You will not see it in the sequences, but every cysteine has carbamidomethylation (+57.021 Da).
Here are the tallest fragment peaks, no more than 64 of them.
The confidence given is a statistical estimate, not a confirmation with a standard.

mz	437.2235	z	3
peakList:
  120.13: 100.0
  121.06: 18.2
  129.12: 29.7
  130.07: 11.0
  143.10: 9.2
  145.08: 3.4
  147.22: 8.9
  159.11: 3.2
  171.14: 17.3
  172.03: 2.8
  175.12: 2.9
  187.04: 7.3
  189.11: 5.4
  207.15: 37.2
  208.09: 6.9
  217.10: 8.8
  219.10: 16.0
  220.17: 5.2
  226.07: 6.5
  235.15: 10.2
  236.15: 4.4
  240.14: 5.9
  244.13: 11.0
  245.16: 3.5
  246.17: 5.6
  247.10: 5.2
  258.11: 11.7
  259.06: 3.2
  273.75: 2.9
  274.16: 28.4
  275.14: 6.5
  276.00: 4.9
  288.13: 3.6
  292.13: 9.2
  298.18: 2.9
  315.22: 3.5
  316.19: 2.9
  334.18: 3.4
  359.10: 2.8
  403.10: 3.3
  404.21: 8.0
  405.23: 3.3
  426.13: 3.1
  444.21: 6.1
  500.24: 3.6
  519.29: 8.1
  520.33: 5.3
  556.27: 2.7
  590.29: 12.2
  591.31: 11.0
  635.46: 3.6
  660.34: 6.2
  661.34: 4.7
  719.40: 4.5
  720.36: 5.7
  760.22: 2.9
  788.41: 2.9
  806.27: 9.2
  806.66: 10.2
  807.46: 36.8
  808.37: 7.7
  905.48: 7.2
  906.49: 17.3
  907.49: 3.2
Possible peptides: {"LGSFVSEADKEK": "high, 99%"}
Modifications: none
Monoisotopic mass: 1308.6561 Da
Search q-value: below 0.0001
Protein: Heat shock protein 70 (AB1Y20_014530, A0AB34IAS9)
Taxon: Prymnesium parvum
Order not fixed by the main ion series: L1-G2, K10-E11
Matched peaks: {"120.13": "Imm-F", "129.12": "y1-H2O", "143.10": "a2", "147.22": "y1", "171.14": "b2", "240.14": "b3-H2O", "258.11": "b3", "404.21": "y3", "519.29": "y4", "590.29": "y5", "719.40": "y6", "720.36": "b7", "788.41": "y7-H2O", "806.27": "y7", "905.48": "y8", "906.49": "b9", "907.49": "b9 M+1"}

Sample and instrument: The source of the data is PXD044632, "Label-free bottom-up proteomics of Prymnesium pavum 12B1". Origin (species): Prymnesium parvum. Sample details: strain: 12B1; material: lyophilized cell pellet; extract: tryptic peptides (urea/SDS lysate). Proteins were cut into peptides with trypsin. Fragmentation was carried out by HCD, with Orbitrap Fusion as the instrument. Fragment m/z values are accurate only to about 0.5.